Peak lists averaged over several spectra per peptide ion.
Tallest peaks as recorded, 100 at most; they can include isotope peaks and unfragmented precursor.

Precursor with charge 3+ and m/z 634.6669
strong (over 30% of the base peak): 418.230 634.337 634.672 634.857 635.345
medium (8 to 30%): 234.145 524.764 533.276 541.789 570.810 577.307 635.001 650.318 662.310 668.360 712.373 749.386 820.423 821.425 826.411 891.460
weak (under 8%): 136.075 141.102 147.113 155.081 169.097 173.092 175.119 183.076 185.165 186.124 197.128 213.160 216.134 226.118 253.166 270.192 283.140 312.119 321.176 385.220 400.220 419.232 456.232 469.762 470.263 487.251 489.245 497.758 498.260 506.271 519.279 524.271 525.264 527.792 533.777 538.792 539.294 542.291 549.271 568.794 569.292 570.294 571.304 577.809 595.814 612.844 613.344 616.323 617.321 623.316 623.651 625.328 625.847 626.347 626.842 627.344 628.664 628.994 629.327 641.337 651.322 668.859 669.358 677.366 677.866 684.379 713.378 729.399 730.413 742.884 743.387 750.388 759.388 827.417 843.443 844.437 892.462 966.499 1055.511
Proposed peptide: (+58.01)-IRNGQAANKAAVTMPSSK - 98%
Modified residues: carboxymethylation on the N-terminus
Chemical formula: C78H136N26O27S
Theoretical neutral mass: 1900.9789 Da
Protein match: Small ribosomal subunit protein uS8 (rpsH, P0A7W7)
Assigned peaks:
* 147.113 = y1
* 234.145 = y2
* 321.176 = y3
* 418.230 = y4
* 549.271 = y5
* 650.318 = y6
* 749.386 = y7
* 820.423 = y8
* 891.460 = y9
* 506.271 = b9++
* 541.789 = b10++
* 577.307 = b11++
* 626.842 = b12++
* 677.366 = b13++
* 742.884 = b14++
* 216.134 = y2-H2O
* 400.220 = y4-H2O
* 497.758 = b9-NH3++
* 533.276 = b10-NH3++
* 568.794 = b11-NH3++
* 668.360 = b13-H2O++
* 826.411 = b16-NH3++
* 628.664 = prec-H2O+++
* 628.994 = prec-NH3+++
* 634.672 = prec+++
* 385.220 = int. AANK
* 456.232 = int. RNGQ
* 419.232 = y4 iso1
* 498.260 = b9-NH3++ iso1
* 533.777 = b10-NH3++ iso1
* 542.291 = b10++ iso1
* 569.292 = b11-NH3++ iso1
* 577.809 = b11++ iso1
* 627.344 = b12++ iso1
* 629.327 = prec-NH3+++ iso1
* 635.001 = prec+++ iso1
* 635.345 = prec+++ iso2
* 651.322 = y6 iso1
* 668.859 = b13-H2O++ iso1
* 669.358 = b13-H2O++ iso2
* 677.866 = b13++ iso1
* 743.387 = b14++ iso1
* 750.388 = y7 iso1
* 821.425 = y8 iso1
* 892.462 = y9 iso1

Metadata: The sample material stems from Escherichia coli. MS/MS fragmentation: HCD.